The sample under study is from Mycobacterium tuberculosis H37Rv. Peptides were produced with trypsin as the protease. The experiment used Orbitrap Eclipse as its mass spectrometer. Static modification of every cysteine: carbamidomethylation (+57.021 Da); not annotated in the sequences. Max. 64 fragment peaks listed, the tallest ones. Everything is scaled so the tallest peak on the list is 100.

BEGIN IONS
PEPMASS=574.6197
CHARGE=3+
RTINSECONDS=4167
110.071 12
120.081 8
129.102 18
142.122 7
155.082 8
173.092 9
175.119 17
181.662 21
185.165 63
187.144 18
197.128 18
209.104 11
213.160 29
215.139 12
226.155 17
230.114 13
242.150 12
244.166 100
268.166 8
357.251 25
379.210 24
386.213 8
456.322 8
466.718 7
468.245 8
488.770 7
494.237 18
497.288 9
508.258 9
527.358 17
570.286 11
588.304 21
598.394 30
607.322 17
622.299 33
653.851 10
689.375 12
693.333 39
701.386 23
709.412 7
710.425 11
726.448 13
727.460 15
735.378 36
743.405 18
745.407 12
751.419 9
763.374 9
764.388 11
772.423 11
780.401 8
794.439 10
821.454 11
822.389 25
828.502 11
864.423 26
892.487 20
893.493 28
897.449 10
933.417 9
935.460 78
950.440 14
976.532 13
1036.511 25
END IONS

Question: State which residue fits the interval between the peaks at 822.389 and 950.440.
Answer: The observed gap, 128.051, agrees with the residue mass of glutamine (Q), 128.059.

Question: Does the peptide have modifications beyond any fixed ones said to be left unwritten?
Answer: No, none to report.

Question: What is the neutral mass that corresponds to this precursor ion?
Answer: 1720.837 Da = 3 × (m/z − 1.00728).

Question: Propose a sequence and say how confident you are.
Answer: KTDAATLAQEAGNFER
How sure: almost certain

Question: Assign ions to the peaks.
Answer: 120.081 [imm(F)] | 173.092 [b3^2+] | 175.119 [y1] | 466.718 [y8-18^2+] | 570.286 [b6-18] | 588.304 [b6] | 622.299 [y5] | 693.333 [y6] | 701.386 [b7] | 772.423 [b8] | 822.389 [y7] | 933.417 [y8-17] | 950.440 [y8]

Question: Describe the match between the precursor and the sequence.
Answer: The theoretical value, m/z 574.6200, yields a relative error of -0.4 ppm.